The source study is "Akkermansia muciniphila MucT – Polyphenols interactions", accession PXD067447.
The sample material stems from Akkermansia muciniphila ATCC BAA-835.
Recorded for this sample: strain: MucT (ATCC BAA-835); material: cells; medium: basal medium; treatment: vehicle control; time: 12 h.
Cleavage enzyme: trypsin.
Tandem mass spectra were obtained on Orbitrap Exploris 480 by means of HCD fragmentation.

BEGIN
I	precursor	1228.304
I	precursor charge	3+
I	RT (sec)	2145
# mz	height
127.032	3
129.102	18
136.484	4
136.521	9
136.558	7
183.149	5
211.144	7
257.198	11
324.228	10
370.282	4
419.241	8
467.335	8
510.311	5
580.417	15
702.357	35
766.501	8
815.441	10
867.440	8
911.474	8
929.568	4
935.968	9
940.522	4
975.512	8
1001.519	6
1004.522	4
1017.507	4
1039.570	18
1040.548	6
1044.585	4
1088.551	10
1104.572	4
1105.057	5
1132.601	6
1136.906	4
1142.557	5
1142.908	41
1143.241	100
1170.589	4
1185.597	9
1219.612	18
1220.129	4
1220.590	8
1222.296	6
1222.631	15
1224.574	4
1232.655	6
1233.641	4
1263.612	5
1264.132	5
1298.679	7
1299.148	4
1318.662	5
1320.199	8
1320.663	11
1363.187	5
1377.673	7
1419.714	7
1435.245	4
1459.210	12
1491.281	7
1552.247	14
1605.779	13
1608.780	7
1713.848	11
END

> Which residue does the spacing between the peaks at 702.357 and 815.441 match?
Taking the difference yields 113.084, in agreement with leucine or isoleucine (L/I), residue mass 113.084.

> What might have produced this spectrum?
KKPILWYDINKSYYHKGETVMSWLPGEFPR
Reliability: high

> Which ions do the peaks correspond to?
{"b2^2+": 129.10, "int(PI-CO)": 183.15, "int(PI)": 211.14, "b2": 257.20, "int(PIL)": 324.23, "y3": 419.24, "b4": 467.34, "int(PILW)": 510.31, "b5": 580.42, "y6": 702.36, "b6": 766.50, "y7": 815.44, "y15^2+": 867.44, "b7": 929.57, "y16^2+": 935.97, "b15^2+": 975.51, "y8": 1001.52, "y17^2+": 1017.51, "b16^2+": 1039.57, "b8": 1044.59, "y9": 1088.55, "b18^2+": 1132.60, "y19^2+": 1142.56, "y28^3+": 1142.91, "y28^3+ isotope": 1143.24, "y29^3+": 1185.60, "y10": 1219.61, "parent-H2O^3+": 1222.30, "parent-NH3^3+": 1222.63, "b20^2+": 1232.66, "y21^2+": 1263.61, "y11": 1318.66, "y23^2+": 1377.67, "y12": 1419.71, "y24^2+": 1459.21, "b24^2+": 1491.28, "y25^2+": 1552.25, "y14": 1605.78, "y26^2+": 1608.78, "y28^2+": 1713.85}